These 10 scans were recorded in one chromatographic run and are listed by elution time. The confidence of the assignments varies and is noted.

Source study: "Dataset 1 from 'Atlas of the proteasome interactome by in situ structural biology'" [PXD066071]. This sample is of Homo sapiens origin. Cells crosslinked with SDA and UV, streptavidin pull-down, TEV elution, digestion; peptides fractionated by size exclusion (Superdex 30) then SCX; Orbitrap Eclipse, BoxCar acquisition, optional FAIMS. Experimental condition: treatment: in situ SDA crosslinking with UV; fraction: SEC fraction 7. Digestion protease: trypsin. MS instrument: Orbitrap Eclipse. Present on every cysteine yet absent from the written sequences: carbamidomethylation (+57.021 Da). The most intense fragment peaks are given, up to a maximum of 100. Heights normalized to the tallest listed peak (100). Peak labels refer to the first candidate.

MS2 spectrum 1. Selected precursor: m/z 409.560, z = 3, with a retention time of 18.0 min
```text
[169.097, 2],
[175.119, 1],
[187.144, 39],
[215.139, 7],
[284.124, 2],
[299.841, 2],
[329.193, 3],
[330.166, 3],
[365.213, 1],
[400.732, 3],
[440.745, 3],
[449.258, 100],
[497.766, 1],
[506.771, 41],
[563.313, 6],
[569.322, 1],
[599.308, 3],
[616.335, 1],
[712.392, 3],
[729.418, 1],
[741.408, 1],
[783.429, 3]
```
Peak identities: 169.097: int. PA; 175.119: y1; 187.144: a2; 215.139: b2; 284.124: int. DPA; 299.841: y8^3; 329.193: y3; 330.166: b3; 365.213: y6^2; 400.732: y7^2; 449.258: y8^2; 497.766: y9-H2O^2; 506.771: y9^2; 563.313: y10^2; 569.322: int. PALMR; 599.308: y5-NH3; 616.335: y5; 712.392: y6-NH3; 729.418: y6; 783.429: y7-NH3
Best match: TLDPALMRPGR (confidence 0.99)
Molecular formula: C52H91N17O15S; Explained intensity: 98%; Specificity: one end was not made by the enzyme

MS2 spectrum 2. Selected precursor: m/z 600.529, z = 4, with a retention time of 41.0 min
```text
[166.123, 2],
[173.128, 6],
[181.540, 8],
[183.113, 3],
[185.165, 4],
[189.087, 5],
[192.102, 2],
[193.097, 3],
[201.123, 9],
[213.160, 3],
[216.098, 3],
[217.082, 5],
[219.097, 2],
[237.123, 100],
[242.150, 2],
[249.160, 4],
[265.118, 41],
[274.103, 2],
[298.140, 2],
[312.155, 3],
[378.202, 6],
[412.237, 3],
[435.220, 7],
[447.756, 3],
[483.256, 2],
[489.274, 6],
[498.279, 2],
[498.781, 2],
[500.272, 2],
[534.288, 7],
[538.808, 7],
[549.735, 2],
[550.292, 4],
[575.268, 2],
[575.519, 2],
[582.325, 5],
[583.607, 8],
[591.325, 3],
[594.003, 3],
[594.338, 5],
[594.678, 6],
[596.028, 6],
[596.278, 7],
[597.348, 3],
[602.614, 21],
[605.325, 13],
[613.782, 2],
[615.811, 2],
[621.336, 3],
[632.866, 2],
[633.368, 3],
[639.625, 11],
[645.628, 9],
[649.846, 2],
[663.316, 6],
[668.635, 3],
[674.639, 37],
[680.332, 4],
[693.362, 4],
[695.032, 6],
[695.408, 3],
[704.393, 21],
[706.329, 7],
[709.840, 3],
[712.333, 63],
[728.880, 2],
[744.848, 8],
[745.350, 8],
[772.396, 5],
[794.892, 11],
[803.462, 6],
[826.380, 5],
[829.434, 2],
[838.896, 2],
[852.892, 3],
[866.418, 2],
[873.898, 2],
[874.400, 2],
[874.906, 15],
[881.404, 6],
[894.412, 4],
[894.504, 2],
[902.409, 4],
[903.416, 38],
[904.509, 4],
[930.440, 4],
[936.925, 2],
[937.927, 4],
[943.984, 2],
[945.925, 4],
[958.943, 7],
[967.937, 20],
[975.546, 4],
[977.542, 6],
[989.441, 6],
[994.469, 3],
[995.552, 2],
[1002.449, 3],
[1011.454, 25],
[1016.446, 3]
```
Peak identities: 219.097: y2; 237.123: a2; 265.118: b2; 274.103: int. SEG; 378.202: b3; 575.268: y21^4; 575.519: y21^4+i; 596.028: prec-H2O^4; 596.278: prec-NH3^4; 613.782: y12^2; 663.316: y13^2; 744.848: y14^2; 745.350: y14^2+i; 826.380: y15^2; 874.906: y16^2; 894.412: y17-H2O^2; 903.416: y17^2; 967.937: y18^2; 1002.449: y19-H2O^2; 1011.454: y19^2
Best match: TYLSEGPYYVKPVSTTAVEGAE and a calcium ion in place of two protons (+37.947 Da), position not fixed by the fragments (confidence 0.40); else none of these (confidence 0.60)

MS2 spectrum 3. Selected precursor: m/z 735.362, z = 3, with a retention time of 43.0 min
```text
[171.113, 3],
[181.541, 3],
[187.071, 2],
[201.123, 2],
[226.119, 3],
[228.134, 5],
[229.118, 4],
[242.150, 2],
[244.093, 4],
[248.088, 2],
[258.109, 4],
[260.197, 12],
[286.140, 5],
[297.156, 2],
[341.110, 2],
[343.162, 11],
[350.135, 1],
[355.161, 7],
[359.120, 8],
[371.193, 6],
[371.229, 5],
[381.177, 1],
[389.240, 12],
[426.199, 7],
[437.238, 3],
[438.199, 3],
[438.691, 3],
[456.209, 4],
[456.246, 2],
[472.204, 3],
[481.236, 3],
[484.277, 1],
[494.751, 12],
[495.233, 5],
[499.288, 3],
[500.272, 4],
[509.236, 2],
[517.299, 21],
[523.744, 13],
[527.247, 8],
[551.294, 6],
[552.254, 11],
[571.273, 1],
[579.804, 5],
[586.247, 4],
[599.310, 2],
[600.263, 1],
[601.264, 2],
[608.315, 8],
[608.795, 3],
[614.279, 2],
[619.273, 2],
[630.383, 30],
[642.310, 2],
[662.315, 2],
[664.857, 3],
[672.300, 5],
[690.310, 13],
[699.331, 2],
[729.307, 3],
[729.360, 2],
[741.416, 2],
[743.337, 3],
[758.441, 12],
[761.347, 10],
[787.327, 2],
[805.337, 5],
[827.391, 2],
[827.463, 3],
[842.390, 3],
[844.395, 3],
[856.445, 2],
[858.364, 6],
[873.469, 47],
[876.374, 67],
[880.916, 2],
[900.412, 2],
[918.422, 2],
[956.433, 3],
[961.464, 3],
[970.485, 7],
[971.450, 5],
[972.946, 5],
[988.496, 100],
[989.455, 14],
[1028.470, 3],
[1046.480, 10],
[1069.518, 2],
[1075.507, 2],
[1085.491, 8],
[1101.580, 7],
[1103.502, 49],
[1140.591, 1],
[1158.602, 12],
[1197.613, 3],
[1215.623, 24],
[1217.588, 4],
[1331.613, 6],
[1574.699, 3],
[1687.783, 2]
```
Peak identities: 171.113: int. IG; 187.071: int. AD; 201.123: int. DI-CO; 226.119: int. PQ; 228.134: int. IGG; 229.118: int. DI; 242.150: int. QI; 244.093: int. N(+0.98)Q; 258.109: int. QE; 260.197: y2; 286.140: int. DIG; 297.156: b3; 343.162: int. DIGG; 350.135: int. YAD; 355.161: int. PQE; 359.120: int. DN(+0.98)Q; 371.193: int. IQE; 371.229: y3-H2O; 389.240: y3; 426.199: b4; 437.238: y7^2; 456.209: int. PQET; 472.204: int. LDN(+0.98)Q; 484.277: int. IQEI; 494.751: y8^2; 499.288: y4-H2O; 500.272: y4-NH3; 509.236: b5-H2O; 517.299: y4; 527.247: b5; 551.294: y9^2; 579.804: y10^2; 599.310: y11-H2O^2; 608.315: y11^2; 619.273: int. PQETY; 630.383: y5; 662.315: a6; 664.857: y12^2; 672.300: b6-H2O; 690.310: b6; 729.360: prec-H2O^3; 741.416: y6-NH3; 743.337: b7-H2O; 758.441: y6; 761.347: b7; 856.445: y7-NH3; 858.364: b8-H2O; 873.469: y7; 876.374: b8; 961.464: a9; 970.485: y8-H2O; 971.450: b9-H2O; 988.496: y8; 989.455: b9; 1028.470: b10-H2O; 1046.480: b10; 1075.507: a11; 1085.491: b11-H2O; 1101.580: y9; 1103.502: b11; 1140.591: y10-H2O; 1158.602: y10; 1197.613: y11-H2O; 1215.623: y11; 1331.613: b13; 1574.699: b15; 1687.783: b16
Best match: APQETYADIGGLDN(+0.98)QIQEIK (confidence 0.95)
Molecular formula: C95H150N24O36; Explained intensity: 86%

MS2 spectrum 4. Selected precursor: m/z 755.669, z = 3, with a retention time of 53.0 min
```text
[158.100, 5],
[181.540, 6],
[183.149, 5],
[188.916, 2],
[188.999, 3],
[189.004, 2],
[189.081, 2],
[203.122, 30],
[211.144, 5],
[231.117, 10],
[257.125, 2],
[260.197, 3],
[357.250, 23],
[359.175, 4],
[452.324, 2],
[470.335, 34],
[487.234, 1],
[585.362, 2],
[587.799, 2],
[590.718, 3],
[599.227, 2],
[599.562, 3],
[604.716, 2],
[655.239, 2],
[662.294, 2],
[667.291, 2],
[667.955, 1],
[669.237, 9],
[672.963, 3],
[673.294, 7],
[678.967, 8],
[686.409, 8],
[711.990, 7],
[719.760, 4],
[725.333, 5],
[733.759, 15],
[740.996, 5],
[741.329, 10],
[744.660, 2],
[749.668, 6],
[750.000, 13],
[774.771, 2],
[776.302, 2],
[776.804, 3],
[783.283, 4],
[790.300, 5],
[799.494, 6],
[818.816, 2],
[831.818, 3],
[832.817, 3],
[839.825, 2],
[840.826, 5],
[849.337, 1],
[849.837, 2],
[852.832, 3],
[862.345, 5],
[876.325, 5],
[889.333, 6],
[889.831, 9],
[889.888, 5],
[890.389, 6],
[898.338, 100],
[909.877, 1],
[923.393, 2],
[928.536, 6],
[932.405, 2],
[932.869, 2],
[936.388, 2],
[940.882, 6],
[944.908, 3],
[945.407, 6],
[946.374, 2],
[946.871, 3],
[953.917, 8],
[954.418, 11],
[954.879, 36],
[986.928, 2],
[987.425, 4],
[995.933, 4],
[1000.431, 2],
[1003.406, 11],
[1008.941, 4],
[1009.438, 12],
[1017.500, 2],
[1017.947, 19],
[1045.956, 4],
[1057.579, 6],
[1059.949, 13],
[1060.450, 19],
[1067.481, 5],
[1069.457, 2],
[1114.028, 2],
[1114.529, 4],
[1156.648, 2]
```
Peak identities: nothing assigned
Best match: no reliable match

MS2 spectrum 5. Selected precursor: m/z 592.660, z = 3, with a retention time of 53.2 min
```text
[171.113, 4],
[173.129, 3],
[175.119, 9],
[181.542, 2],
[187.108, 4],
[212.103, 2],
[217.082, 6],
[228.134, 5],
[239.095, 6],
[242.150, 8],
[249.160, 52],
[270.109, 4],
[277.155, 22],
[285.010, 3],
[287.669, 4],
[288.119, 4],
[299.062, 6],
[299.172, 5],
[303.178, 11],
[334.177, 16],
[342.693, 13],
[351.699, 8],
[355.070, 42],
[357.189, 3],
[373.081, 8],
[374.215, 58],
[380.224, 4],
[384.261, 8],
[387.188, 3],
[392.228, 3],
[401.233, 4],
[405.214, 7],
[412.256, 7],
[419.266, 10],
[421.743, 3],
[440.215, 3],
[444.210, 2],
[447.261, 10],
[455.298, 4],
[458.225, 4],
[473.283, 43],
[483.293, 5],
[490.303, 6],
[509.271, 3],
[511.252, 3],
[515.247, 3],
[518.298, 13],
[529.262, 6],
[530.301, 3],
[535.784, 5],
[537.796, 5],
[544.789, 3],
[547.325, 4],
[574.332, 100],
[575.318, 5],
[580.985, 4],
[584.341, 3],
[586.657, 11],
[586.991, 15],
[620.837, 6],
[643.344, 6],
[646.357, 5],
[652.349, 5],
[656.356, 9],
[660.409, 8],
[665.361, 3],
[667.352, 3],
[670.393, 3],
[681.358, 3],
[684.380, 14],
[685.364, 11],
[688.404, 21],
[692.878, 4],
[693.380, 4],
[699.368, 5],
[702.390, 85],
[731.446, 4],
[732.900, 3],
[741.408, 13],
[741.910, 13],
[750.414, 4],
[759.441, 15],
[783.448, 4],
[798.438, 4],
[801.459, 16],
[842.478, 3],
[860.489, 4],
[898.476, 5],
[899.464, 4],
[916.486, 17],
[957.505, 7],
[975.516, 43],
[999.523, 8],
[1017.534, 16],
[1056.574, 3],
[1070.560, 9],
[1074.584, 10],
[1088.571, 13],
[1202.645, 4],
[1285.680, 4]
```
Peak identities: 171.113: int. IG; 175.119: y1; 217.082: int. TD; 228.134: int. VQ; 242.150: int. GLA; 249.160: a2; 270.109: int. ATD-H2O; 277.155: b2; 287.669: y5^2; 288.119: int. ATD; 299.172: int. VAQ; 303.178: y2; 334.177: b3; 342.693: y6-H2O^2; 351.699: y6^2; 357.189: y3-NH3; 374.215: y3; 387.188: int. ATDV; 392.228: y7-H2O^2; 401.233: y7^2; 419.266: a4; 444.210: int. TDVQ; 447.261: b4; 473.283: y4; 490.303: a5; 509.271: y9^2; 518.298: b5; 535.784: y10-H2O^2; 544.789: y10^2; 547.325: a6; 574.332: y5; 575.318: b6; 586.657: prec-H2O^3; 586.991: prec-NH3^3; 620.837: y12-H2O^2; 656.356: y13-H2O^2; 660.409: a7; 665.361: y13^2; 670.393: b7-H2O; 684.380: y6-H2O; 685.364: y6-NH3; 688.404: b7; 702.390: y6; 731.446: a8; 741.408: y15-H2O^2; 741.910: y15-H2O^2+i; 750.414: y15^2; 759.441: b8; 783.448: y7-H2O; 798.438: y16-NH3^2; 801.459: y7; 842.478: b9-H2O; 860.489: b9; 898.476: y8-H2O; 899.464: y8-NH3; 916.486: y8; 957.505: b10-H2O; 975.516: b10; 999.523: y9-H2O; 1017.534: y9; 1056.574: b11-H2O; 1070.560: y10-H2O; 1074.584: b11; 1088.571: y10; 1202.645: b12; 1285.680: b13-H2O
Best match: YIGLAGLATDVQTVAQR (confidence 0.99)
Molecular formula: C78H130N22O25; Explained intensity: 82%; Specificity: one end was not made by the enzyme

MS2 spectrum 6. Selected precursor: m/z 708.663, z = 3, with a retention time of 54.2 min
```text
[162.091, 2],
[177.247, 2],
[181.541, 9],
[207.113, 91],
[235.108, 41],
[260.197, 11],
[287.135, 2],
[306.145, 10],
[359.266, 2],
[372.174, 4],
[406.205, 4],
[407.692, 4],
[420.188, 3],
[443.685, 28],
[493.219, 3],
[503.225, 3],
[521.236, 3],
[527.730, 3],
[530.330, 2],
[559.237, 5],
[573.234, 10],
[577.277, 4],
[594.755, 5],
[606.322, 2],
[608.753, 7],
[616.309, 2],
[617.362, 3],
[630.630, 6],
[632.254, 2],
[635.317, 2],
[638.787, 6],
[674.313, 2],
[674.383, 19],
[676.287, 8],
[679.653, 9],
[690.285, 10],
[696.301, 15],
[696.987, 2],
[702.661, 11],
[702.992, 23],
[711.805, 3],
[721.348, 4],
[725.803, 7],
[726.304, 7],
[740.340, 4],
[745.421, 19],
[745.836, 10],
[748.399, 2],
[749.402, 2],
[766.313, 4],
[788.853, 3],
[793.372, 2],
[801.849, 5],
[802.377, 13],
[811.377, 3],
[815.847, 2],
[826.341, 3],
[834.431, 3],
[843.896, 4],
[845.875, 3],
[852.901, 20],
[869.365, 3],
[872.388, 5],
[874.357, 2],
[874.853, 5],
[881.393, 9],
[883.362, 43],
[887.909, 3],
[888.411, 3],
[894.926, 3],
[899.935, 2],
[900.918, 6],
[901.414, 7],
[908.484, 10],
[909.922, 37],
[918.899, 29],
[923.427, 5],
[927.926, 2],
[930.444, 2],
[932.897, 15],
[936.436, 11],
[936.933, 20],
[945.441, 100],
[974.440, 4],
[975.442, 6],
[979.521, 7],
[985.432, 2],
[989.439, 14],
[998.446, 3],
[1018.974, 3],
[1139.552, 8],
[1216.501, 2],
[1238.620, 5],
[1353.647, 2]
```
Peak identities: 207.113: a2; 235.108: b2; 260.197: y2; 287.135: int. ANT; 306.145: b3; 359.266: y3; 420.188: b4; 503.225: b5-H2O; 521.236: b5; 530.330: y5; 616.309: b6-H2O; 617.362: y6; 630.630: y18^3; 674.383: y7; 679.653: y19^3; 696.301: y13^2; 702.661: prec-H2O^3; 702.992: prec-NH3^3; 745.421: y8; 745.836: y14^2; 793.372: y15-H2O^2; 802.377: y15^2; 843.896: y16-H2O^2; 852.901: y16^2; 900.918: y17-H2O^2; 901.414: y17-NH3^2; 908.484: y9; 909.922: y17^2; 936.436: y18-H2O^2; 936.933: y18-NH3^2; 945.441: y18^2; 979.521: y10; 985.432: b9; 1018.974: y19^2; 1139.552: y11; 1216.501: b11; 1238.620: y12
Best match: SFANTLVDVCAYAGSGNVLK + a calcium ion in place of two protons (+37.947 Da) (site open) (confidence 0.90)

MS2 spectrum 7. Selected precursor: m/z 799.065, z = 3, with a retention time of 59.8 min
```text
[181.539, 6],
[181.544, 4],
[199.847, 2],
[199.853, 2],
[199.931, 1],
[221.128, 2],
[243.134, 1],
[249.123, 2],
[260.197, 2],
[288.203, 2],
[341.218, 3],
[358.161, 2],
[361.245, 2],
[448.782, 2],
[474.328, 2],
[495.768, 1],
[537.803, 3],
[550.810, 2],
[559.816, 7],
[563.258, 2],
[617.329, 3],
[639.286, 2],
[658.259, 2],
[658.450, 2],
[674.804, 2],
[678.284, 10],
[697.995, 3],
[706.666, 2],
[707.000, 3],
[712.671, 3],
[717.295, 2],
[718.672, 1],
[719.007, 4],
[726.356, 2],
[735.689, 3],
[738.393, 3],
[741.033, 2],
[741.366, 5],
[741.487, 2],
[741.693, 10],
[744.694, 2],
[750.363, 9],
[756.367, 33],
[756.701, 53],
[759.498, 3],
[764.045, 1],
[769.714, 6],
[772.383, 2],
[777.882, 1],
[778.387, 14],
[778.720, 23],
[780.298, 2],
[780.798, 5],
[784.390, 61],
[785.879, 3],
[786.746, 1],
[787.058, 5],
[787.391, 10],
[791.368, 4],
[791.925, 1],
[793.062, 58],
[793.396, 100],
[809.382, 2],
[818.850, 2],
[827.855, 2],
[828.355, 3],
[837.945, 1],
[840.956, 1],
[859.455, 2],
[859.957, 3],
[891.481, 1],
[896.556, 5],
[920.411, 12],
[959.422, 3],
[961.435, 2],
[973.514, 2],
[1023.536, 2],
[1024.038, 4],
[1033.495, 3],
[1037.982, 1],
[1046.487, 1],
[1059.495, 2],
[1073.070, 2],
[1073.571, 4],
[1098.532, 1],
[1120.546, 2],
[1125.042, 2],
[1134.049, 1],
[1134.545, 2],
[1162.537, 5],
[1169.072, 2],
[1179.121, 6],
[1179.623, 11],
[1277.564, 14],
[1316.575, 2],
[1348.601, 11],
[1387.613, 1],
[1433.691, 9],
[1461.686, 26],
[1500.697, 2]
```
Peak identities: nothing assigned
Best match: unidentified

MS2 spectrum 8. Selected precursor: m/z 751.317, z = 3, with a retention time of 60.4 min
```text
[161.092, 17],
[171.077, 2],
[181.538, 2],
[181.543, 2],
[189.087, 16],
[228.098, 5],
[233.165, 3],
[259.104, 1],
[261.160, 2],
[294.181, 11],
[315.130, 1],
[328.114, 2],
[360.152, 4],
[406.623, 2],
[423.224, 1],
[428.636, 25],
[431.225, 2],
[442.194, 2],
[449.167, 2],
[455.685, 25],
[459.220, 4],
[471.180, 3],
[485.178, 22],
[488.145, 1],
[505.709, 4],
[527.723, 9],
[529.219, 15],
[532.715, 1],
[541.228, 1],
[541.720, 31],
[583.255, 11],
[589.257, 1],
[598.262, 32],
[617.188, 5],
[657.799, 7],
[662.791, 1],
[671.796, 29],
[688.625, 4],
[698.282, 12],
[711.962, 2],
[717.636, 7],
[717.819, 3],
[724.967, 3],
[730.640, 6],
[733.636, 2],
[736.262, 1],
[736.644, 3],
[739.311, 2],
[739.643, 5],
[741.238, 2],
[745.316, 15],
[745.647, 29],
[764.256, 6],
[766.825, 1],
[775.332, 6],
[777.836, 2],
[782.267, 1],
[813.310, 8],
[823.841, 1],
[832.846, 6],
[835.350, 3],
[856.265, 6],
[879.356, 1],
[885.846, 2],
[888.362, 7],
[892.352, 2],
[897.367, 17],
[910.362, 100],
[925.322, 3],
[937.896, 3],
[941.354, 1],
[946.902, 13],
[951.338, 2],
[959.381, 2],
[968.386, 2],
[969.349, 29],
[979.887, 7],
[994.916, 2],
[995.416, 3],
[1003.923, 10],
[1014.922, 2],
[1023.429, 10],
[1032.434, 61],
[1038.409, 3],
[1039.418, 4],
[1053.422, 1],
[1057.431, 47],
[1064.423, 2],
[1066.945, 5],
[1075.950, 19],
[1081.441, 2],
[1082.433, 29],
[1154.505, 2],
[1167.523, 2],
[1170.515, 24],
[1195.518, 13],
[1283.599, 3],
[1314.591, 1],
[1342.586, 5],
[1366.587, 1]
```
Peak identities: 161.092: a2; 171.077: b2-H2O; 189.087: b2; 228.098: b3-H2O; 233.165: int. IF-CO; 259.104: int. SGN; 261.160: int. IF; 294.181: y2; 328.114: int. PDD; 360.152: b4; 423.224: y3; 431.225: a5; 442.194: b5-NH3; 455.685: y7^2; 459.220: b5; 488.145: int. PDDC; 529.219: y8^2; 583.255: y4; 617.188: int. PDDCE; 688.625: y17^3; 698.282: y5; 717.636: y18^3; 741.238: b7; 745.316: prec-H2O^3; 745.647: prec-NH3^3; 764.256: int. PDDCEF; 813.310: y6; 823.841: y13-H2O^2; 832.846: y13^2; 856.265: b8; 888.362: y14-H2O^2; 892.352: y7-H2O; 897.367: y14^2; 910.362: y7; 937.896: y15-H2O^2; 941.354: a9; 946.902: y15^2; 951.338: b9-H2O; 969.349: b9; 994.916: y16-H2O^2; 995.416: y16-NH3^2; 1003.923: y16^2; 1023.429: y17-H2O^2; 1032.434: y17^2; 1039.418: y8-H2O; 1057.431: y8; 1064.423: b10-H2O; 1066.945: y18-H2O^2; 1075.950: y18^2; 1082.433: b10; 1167.523: a11; 1170.515: y9; 1195.518: b11; 1283.599: y10; 1314.591: a12; 1342.586: b12
Best match: TSGNVEDDLIIFPDDCEFK with a calcium ion in place of two protons (+37.947 Da) (unlocalised) (confidence 0.90)

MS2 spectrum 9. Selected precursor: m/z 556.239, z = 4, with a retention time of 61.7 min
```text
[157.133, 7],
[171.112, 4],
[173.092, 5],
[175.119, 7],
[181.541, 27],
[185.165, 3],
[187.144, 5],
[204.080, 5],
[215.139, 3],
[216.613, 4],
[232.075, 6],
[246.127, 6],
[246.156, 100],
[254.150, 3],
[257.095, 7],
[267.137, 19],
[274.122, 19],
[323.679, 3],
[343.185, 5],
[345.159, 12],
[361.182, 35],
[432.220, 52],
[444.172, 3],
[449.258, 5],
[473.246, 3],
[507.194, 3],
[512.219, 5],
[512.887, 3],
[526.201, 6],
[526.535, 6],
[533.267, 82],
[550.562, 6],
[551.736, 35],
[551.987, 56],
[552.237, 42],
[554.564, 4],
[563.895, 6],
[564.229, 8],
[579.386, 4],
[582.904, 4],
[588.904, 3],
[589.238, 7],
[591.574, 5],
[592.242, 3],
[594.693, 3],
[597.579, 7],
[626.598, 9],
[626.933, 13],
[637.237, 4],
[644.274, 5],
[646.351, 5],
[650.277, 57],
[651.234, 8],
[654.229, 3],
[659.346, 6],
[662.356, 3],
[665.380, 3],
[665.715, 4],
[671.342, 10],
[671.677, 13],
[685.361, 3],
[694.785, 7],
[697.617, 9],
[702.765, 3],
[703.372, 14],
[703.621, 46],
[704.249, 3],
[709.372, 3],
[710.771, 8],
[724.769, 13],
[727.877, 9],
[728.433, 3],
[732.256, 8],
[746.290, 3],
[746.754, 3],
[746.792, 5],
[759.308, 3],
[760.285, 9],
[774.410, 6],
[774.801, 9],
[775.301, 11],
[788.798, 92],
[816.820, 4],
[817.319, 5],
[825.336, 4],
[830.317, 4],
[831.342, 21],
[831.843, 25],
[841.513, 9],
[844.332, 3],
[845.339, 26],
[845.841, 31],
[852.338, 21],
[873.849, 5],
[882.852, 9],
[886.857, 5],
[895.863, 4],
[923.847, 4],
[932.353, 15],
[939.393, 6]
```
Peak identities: 175.119: y1; 216.613: y4^2; 246.127: a2; 246.156: y2; 267.137: y5^2; 274.122: b2; 323.679: y6^2; 343.185: y7-H2O^2; 345.159: b3; 361.182: y3; 432.220: y4; 533.267: y5; 551.736: prec-H2O^4; 551.987: prec-NH3^4; 552.237: prec-NH3^4+i; 646.351: y6; 685.361: y7-H2O; 703.372: y7; 774.410: y8; 816.820: y15-NH3^2; 817.319: y15-NH3^2+i; 825.336: y15^2; 873.849: y16-H2O^2; 882.852: y16^2; 939.393: y17^2
Best match: ICALDDNVCMAFAGLTADAR with a calcium ion in place of two protons (+37.947 Da); the site is not settled (confidence 0.90)

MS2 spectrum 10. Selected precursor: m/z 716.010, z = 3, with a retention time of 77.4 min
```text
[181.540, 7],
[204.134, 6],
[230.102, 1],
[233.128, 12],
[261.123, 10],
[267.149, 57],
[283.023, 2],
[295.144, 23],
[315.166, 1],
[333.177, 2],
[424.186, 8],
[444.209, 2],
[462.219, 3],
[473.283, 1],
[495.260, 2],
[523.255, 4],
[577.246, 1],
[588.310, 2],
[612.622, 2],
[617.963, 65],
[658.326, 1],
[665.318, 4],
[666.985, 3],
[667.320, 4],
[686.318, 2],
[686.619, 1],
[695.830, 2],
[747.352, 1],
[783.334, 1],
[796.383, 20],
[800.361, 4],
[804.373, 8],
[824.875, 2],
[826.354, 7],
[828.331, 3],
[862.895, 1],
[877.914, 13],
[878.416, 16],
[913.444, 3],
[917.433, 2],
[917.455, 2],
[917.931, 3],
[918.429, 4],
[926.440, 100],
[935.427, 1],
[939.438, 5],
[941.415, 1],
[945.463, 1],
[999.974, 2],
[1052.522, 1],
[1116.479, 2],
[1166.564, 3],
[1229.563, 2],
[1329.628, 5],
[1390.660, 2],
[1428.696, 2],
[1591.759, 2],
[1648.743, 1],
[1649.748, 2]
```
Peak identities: nothing assigned
Best match: unassigned